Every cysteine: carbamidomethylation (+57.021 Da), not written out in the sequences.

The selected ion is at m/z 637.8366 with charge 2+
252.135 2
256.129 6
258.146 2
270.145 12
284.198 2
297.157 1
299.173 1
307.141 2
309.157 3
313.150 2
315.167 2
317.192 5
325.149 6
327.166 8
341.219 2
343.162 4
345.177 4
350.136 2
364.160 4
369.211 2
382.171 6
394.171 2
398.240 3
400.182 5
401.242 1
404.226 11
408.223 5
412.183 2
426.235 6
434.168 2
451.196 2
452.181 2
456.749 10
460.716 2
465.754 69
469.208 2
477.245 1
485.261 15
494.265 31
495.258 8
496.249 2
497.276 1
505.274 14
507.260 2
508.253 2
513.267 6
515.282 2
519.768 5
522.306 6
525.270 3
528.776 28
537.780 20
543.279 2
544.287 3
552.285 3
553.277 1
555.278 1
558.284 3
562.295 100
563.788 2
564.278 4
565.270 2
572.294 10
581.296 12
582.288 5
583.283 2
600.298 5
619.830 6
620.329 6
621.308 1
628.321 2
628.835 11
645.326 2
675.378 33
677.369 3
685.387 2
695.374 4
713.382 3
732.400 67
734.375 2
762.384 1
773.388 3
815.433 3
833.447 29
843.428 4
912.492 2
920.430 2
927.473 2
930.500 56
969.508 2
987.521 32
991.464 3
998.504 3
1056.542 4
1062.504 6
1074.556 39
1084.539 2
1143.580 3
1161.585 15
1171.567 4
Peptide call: LSSGPTGLGTSAAR (0.99)
Mods: none; Molecular formula: C52H91N17O20; Calculated mass: 1273.6626 Da; Backbone bonds with an ion: 11 of 13; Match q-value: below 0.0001
Labelled peaks:
562.295,y6
465.754,y10(2+)
732.400,y8
930.500,y10
1074.556,y12
675.378,y7
987.521,y11
494.265,y11(2+)
833.447,y9
528.776,y12-H2O(2+)
537.780,y12(2+)
485.261,y11-H2O(2+)
1161.585,y13
505.274,y5
270.145,b3-H2O
581.296,y13(2+)
628.835,precursor-H2O(2+)
404.226,y4
456.749,y10-H2O(2+)
572.294,y13-H2O(2+)
327.166,b4-H2O
256.129,int GPT
426.235,int PTGLG
408.223,y9-H2O(2+)
600.298,b7
317.192,y3
582.288,b7-H2O
345.177,b4
343.162,int SGPT
1056.542,y12-H2O
695.374,b8-H2O
713.382,b8
525.270,b6-H2O
544.287,y6-H2O
1143.580,y13-H2O
815.433,y9-H2O
912.492,y10-H2O
969.508,y11-H2O
369.211,int PTGL
543.279,b6
685.387,a8
515.282,a6
313.150,int GPTG

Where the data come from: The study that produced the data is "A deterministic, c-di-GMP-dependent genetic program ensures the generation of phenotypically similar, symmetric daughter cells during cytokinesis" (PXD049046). The sample material stems from Myxococcus xanthus. Recorded for this sample: material: cells; treatment: biotin 100 µM and cephalexin 35 µg/ml; time: 4 h; medium: 1% CTT liquid medium; extract: streptavidin enrichment of biotinylated proteins, on-bead tryptic digest. Digest: trypsin. The peptide ions were fragmented by HCD; the mass spectrometer was Orbitrap Exploris 480.